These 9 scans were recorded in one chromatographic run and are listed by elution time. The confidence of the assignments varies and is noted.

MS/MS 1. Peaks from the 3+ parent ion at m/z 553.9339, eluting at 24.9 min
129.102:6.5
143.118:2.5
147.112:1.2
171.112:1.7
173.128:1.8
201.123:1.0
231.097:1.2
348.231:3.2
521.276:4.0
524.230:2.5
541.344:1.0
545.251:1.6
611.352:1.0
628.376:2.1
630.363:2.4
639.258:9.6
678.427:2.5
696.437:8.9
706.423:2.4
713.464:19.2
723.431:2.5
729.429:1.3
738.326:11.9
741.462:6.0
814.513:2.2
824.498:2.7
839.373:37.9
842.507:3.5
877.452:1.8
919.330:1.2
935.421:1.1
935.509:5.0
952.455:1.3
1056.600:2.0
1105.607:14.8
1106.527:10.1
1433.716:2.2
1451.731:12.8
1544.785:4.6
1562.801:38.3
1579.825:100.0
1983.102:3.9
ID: no confident match

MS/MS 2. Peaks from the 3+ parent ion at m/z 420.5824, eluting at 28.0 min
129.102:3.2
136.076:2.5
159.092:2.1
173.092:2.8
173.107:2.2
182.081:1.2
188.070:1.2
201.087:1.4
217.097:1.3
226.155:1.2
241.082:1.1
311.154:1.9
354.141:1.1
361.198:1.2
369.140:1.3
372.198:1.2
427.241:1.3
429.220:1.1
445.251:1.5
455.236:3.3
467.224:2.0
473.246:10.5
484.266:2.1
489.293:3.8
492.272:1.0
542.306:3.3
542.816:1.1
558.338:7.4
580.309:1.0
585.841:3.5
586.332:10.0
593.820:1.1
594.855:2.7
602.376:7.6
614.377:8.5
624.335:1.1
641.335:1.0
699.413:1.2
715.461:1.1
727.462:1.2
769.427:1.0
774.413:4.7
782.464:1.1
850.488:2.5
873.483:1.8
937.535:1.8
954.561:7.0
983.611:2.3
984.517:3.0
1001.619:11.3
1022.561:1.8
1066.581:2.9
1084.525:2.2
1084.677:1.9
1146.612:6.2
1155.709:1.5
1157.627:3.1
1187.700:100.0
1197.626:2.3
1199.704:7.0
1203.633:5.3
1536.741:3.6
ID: no reliable match

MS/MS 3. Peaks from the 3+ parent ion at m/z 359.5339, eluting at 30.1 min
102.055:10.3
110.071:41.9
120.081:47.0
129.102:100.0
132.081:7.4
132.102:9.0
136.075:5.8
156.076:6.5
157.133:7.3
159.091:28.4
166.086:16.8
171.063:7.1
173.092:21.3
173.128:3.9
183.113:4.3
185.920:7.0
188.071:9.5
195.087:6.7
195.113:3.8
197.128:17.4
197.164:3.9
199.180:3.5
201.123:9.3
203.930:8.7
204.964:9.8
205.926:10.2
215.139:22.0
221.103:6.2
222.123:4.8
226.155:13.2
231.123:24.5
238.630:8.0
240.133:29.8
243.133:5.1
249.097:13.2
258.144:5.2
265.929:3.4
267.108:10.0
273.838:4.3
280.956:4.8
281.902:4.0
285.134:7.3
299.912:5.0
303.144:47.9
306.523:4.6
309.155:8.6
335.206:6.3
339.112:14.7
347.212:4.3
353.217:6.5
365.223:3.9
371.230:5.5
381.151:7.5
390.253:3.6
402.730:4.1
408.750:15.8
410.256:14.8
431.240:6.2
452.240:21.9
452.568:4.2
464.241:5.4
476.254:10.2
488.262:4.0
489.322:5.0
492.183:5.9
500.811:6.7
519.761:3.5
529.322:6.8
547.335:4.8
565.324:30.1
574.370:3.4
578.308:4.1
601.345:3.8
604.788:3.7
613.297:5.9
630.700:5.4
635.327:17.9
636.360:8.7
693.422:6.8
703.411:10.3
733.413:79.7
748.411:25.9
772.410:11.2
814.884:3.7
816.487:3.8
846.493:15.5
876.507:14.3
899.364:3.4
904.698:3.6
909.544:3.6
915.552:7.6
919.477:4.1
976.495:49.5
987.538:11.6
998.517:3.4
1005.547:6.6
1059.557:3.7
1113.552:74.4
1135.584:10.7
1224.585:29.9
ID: AEKLGFKHF (99%)
Protein match: NADH dehydrogenase [ubiquinone] 1 alpha subcomplex subunit 10, mitochondrial (NDUFA10, O95299); Position in protein: 78-86
Peak identities: 166.09 [y1] | 303.14 [y2] | 431.24 [y3] | 578.31 [y4] | 635.33 [y5] | 748.41 [y6] | 876.51 [y7] | 1005.55 [y8] | 285.13 [y2-H2O] | 987.54 [y8-H2O] | 173.09 [a2] | 353.22 [int EKL-H2O] | 371.23 [int EKL] | 102.06 [immonium E] | 110.07 [immonium H] | 120.08 [immonium F]

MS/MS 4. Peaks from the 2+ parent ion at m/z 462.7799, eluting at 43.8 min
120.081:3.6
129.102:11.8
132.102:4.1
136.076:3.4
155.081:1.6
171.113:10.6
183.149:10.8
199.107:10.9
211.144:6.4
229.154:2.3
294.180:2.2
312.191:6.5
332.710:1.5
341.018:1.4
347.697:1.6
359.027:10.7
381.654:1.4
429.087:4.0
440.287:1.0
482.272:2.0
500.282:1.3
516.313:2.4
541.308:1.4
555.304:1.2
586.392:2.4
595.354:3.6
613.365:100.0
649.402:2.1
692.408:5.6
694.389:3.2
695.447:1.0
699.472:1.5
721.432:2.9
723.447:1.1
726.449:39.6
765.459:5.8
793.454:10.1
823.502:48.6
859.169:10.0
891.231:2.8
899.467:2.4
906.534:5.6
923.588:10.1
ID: TPLPREVL (95%)
Protein match: Mitochondrial outer membrane protein SLC25A46 (SLC25A46, Q96AG3); Position in protein: 184-191
Peak identities: 132.10 [y1] | 516.31 [y4] | 613.37 [y5] | 726.45 [y6] | 823.50 [y7] | 199.11 [b2] | 312.19 [b3] | 694.39 [b6] | 347.70 [b6++] | 793.45 [b7] | 595.35 [y5-H2O] | 294.18 [b3-H2O] | 171.11 [a2] | 765.46 [a7] | 183.15 [int PL-CO] | 211.14 [int PL] | 482.27 [int PREV] | 692.41 [int PLPREV]

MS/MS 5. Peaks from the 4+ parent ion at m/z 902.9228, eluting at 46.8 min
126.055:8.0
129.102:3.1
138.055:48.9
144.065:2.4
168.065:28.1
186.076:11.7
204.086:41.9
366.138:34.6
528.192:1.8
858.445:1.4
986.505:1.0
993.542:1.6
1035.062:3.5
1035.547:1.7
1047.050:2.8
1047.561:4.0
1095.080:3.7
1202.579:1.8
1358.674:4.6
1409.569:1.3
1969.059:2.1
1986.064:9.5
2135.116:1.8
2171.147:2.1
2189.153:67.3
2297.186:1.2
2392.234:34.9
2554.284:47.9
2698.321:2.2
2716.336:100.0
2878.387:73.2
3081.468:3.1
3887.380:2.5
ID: no reliable match

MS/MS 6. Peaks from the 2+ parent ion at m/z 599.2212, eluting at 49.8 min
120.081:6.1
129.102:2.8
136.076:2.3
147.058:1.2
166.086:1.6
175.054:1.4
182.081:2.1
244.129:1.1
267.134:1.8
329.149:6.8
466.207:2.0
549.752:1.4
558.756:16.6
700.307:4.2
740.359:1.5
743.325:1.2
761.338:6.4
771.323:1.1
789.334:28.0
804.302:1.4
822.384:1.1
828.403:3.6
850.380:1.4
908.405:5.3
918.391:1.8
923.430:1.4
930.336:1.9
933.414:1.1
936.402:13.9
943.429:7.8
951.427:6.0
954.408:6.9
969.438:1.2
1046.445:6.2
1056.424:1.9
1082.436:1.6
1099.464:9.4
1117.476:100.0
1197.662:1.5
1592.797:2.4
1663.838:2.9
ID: not identified

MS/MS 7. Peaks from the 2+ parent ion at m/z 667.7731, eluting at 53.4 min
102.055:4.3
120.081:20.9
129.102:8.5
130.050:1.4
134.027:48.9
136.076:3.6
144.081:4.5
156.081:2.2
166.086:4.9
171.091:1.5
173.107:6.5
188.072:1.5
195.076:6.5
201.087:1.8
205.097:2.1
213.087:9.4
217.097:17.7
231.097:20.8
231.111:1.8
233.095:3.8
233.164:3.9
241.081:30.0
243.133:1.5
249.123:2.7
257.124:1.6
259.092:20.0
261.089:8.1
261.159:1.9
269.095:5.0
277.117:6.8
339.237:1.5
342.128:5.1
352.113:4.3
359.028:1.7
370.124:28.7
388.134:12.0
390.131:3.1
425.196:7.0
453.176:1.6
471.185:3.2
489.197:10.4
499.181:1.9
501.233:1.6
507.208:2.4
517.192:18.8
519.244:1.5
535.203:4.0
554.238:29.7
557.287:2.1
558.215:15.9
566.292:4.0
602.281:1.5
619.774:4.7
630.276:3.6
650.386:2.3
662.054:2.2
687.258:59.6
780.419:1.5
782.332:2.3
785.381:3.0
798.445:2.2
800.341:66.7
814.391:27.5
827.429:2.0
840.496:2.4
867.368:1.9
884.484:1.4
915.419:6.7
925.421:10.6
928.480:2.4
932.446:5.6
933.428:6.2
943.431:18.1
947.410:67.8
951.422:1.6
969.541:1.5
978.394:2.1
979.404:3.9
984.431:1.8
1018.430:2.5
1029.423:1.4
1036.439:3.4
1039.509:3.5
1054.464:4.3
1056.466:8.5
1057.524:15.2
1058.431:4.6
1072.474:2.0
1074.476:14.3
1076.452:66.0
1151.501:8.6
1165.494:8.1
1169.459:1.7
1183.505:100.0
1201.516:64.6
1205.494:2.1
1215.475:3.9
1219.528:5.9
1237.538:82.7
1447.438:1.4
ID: no reliable match

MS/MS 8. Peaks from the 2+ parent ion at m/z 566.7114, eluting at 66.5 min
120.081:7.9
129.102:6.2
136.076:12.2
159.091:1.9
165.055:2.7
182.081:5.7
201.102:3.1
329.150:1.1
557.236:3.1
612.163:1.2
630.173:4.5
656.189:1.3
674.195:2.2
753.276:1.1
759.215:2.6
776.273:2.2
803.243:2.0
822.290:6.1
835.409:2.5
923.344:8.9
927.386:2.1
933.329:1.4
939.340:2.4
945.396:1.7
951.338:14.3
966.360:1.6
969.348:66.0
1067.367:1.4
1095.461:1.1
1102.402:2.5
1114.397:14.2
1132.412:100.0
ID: unassigned

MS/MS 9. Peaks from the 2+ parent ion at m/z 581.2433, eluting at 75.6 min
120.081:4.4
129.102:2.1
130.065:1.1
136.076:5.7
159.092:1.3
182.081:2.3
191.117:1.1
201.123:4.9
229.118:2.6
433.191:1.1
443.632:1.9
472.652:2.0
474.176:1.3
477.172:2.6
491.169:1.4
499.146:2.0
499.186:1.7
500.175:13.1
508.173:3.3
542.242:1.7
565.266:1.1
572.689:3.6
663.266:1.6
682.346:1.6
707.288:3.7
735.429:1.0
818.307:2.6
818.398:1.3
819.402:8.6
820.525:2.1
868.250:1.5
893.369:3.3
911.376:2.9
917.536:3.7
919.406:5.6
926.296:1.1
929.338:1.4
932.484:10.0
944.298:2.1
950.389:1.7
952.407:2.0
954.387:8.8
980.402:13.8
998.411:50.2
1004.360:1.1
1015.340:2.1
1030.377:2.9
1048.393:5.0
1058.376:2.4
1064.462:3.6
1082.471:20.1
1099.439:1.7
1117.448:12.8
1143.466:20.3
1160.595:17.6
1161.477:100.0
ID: no peptide assigned

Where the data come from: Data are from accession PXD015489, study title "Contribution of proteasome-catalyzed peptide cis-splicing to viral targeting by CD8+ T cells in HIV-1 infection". The sample was prepared from Homo sapiens. Conditions of this sample: strain: C8166; material: T cell line cells; treatment: uninfected; extract: HLA class I-bound peptides (W6/32 immunoprecipitation). Take into account that no protease digestion was applied to these peptides. Instrument of acquisition: Orbitrap Fusion Lumos.